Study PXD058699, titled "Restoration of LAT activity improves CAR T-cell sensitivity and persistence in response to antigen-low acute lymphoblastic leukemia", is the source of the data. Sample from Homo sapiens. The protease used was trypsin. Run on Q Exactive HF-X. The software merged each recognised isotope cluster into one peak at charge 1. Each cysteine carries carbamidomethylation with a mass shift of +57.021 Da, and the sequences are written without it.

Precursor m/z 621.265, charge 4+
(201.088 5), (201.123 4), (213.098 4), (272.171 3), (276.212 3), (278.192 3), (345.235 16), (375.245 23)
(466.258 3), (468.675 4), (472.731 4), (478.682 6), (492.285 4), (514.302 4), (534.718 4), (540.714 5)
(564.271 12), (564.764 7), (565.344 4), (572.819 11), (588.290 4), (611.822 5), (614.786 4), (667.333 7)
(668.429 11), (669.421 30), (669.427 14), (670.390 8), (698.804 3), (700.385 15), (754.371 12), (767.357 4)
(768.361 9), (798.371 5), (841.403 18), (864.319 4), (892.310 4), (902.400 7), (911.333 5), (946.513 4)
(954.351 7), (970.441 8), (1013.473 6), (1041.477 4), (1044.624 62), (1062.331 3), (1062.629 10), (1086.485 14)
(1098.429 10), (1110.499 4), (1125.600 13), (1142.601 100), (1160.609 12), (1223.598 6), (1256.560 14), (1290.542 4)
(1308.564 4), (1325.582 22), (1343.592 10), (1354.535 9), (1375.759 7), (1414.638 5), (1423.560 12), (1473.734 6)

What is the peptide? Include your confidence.
TR(+6)LDHGEES(ph)NESAESSSNWEK(+4)
Probability correct: 0.95

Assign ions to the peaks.
- 841.403: y7
- 1256.560: b11-98
- 564.271: b10-98(2+)
- 754.371: y6
- 1423.560: b12-18
- 1343.592: b12-98
- 1354.535: b11
- 970.441: y8
- 564.764: y10(2+)
- 667.333: y5
- 1013.473: b9-98
- 798.371: b7-17
- 1414.638: b13-98
- 472.731: b8(2+)
- 1041.477: y9
- 492.285: b4
- 1110.499: y10-18
- 466.258: y3